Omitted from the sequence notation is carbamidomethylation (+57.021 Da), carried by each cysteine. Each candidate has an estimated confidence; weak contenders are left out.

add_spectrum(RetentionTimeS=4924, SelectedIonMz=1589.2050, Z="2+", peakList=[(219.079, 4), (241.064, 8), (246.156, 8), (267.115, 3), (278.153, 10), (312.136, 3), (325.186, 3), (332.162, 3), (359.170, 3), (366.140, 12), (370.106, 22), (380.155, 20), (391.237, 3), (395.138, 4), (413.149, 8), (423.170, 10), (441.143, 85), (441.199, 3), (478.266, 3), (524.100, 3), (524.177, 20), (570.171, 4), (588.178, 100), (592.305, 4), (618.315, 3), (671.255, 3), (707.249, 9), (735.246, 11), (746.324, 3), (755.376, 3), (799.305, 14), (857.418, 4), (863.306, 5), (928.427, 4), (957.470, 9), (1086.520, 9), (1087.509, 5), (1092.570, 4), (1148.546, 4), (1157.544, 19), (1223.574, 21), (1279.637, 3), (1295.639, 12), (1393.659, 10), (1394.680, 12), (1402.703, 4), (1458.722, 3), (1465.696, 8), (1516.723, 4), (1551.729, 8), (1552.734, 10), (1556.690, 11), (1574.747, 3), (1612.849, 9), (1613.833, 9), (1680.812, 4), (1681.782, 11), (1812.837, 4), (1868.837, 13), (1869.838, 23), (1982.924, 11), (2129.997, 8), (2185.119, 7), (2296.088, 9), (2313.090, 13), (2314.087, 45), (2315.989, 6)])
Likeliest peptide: unknown
Observed mass: 3176.395 Da

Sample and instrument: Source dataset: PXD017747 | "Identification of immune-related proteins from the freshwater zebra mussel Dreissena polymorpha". The sample was prepared from Dreissena polymorpha. Digestion of the proteins employed trypsin. Instrument for these spectra: Q Exactive HF.